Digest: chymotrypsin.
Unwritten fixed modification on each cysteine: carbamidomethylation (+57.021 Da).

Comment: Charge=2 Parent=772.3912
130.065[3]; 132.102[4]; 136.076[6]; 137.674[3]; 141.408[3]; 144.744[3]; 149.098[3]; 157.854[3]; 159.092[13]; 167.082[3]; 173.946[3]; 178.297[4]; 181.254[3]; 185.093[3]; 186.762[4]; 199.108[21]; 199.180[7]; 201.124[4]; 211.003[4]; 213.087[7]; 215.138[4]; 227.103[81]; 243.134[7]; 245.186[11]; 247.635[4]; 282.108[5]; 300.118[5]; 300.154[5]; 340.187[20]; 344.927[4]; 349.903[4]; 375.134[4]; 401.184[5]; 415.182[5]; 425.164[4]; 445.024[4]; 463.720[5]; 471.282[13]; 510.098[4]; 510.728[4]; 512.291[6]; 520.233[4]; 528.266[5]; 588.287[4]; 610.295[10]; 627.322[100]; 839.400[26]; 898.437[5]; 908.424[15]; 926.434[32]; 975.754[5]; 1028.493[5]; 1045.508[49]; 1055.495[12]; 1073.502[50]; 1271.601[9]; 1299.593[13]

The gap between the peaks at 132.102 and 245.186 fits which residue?
That is a gap of 113.084, so it matches leucine or isoleucine (L/I) (residue mass 113.084).

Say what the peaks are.
y1 +L 132.102, y2 +L 245.186, y4 +PE 471.282, b5 512.291, b6 +D 627.322, b8 +PD 839.400, b9 +S 926.434, b9++ 463.720, b10 +F 1073.502, b12 +PE 1299.593, b6-NH3 610.295, b9-H2O 908.424, b10-H2O 1055.495, a9 898.437, a10 1045.508, a12 1271.601, internal DP-CO 185.093, internal PE-CO 199.108, internal DP 213.087, internal EL-CO 215.138, internal PE 227.103, internal EL 243.134, internal PDS-H2O 282.108, internal PDS 300.118, internal PEL 340.187

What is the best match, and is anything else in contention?
RIGNADPDSFPELL (high)

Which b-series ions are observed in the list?
b5, b6, b8, b9, b10 and b12.

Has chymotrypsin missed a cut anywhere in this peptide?
1; cleavage was missed after L13.

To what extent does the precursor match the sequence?
From the calculated m/z, 772.3912, an error of 0.0 ppm follows.